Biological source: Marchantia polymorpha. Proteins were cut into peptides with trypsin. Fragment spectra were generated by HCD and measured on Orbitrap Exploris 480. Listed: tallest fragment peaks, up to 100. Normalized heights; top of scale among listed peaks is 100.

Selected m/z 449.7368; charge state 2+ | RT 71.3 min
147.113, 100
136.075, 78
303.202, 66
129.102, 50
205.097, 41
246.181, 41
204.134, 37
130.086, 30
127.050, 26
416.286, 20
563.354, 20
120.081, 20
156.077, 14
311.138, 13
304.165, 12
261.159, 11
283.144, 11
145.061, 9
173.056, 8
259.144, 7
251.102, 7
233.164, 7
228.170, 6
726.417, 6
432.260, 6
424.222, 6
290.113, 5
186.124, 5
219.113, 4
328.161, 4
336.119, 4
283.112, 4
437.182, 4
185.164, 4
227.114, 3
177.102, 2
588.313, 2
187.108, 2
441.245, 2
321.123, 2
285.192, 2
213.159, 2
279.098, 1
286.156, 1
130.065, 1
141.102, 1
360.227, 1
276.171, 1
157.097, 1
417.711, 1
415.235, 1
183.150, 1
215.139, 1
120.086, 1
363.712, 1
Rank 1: GDYFLVGK (99%)
Calculated mass: 897.4596 Da | Mass error: -0.6 ppm | Matched intensity: 73% | Bond coverage: 6 of 7 | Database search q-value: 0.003 | Protein: Alpha-1,4 glucan phosphorylase (AXG93_4145s1050, A0A176WM91) | Position in protein: 883-890 | Measured neutral mass: 897.459 Da
Peak annotations:
147.113 → y1+
204.134 → y2+
303.202 → y3+
416.286 → y4+
563.354 → y5+
726.417 → y6+
363.712 → y6++
173.056 → b2+
336.119 → b3+
129.102 → y1-H2O+
130.086 → y1-NH3+
186.124 → y2-H2O+
187.108 → y2-NH3+
285.192 → y3-H2O+
145.061 → a2+
157.097 → internal VG
185.164 → internal LV-CO
213.159 → internal LV
233.164 → internal FL-CO
251.102 → internal DY-CO
261.159 → internal FL
279.098 → internal DY
283.144 → internal YF-CO
311.138 → internal YF
360.227 → internal FLV
424.222 → internal YFL
120.081 → imm F
136.075 → imm Y